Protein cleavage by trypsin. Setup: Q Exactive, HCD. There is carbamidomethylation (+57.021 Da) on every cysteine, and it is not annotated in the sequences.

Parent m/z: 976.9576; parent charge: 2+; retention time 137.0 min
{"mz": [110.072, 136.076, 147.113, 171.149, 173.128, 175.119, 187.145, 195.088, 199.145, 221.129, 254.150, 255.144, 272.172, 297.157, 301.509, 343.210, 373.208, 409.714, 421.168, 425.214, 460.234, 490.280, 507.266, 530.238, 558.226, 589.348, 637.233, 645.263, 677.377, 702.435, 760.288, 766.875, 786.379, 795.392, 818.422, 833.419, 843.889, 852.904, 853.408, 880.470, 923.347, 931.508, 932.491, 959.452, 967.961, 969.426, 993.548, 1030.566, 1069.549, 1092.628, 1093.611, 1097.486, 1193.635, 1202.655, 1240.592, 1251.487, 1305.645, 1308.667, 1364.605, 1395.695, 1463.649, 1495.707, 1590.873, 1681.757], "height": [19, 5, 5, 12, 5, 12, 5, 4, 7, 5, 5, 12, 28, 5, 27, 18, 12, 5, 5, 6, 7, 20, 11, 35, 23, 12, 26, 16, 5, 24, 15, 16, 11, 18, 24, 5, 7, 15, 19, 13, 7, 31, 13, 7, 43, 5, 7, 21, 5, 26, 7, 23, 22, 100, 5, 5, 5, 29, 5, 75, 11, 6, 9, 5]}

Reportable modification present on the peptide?
No, none.

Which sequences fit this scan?
- TFDGHSDYVNDLVFAPR - 0.99

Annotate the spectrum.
{"110.072": "imm H", "136.076": "imm Y", "175.119": "y1", "195.088": "internal-GH", "221.129": "a2", "255.144": "y2-NH3", "272.172": "y2", "343.210": "y3", "421.168": "b4", "490.280": "y4", "507.266": "y9-NH3^2", "530.238": "a5", "558.226": "b5", "589.348": "y5", "645.263": "b6", "702.435": "y6", "760.288": "b7", "766.875": "y13^2", "786.379": "y14-H2O^2", "795.392": "y14^2", "843.889": "y15-H2O^2", "852.904": "y15^2", "853.408": "y15^2+i", "923.347": "b8", "931.508": "y8", "967.961": "p-H2O^2", "1030.566": "y9", "1193.635": "y10", "1251.487": "b11", "1308.667": "y11", "1395.695": "y12", "1463.649": "b13", "1681.757": "b15"}

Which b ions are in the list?
b4, b5, b6, b7, b8, b11, b13 and b15.

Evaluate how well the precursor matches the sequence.
Compared with the calculated m/z (976.9605), the error amounts to -3.0 ppm.

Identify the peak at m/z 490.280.
At m/z 490.280 the ion is y4, which denotes the last 4 residues (FAPR), charge 1+.